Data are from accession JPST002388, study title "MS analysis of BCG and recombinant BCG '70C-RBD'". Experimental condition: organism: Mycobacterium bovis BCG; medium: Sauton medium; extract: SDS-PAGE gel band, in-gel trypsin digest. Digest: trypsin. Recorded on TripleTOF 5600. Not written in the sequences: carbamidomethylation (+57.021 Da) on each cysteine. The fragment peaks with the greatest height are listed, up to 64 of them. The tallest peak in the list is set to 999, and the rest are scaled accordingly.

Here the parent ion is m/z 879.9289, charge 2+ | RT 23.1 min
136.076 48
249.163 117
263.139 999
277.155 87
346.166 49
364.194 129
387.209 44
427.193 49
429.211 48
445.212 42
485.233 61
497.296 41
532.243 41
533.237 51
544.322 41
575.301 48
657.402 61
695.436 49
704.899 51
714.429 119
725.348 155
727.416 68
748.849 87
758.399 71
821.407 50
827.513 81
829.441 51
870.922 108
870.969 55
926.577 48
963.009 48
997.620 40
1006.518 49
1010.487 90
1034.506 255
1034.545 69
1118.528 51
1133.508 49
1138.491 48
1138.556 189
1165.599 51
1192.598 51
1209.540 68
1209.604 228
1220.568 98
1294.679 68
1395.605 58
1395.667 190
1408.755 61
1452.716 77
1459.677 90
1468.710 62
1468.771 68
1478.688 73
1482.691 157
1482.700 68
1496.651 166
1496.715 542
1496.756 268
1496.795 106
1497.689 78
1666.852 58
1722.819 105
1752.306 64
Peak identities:
  263.139 y_2+ +PF
  725.348 y_6+
  1010.487 y_8+ +ER
  1138.556 y_9+ +Q
  1209.604 y_10+ +A
  1482.700 y_12+ +SW
  277.155 b_2+ +LY
  364.194 b_3+ +S
  1034.506 b_8+
  1395.667 b_11+ +PYT
  1496.715 b_12+ +T
  748.849 b_12++
  1478.688 b_12-H2O+
  249.163 a_2+
  1006.518 a_8+
  1468.710 a_12+
  870.922 p-H2O++
  136.076 Y immonium
Proposed peptide: LYSWAQERPYTTPF - very high, 99%
PTMs: none
Calculated monoisotopic mass: 1757.8413 Da
Precursor mass error: +1.1 ppm
Intensity explained: 52%
Backbone bonds with an ion: 8 of 13
Neutral mass: 1757.843 Da
Residues the ladder does not order: L1-Y2, E7-R8, P9-T11, P13-F14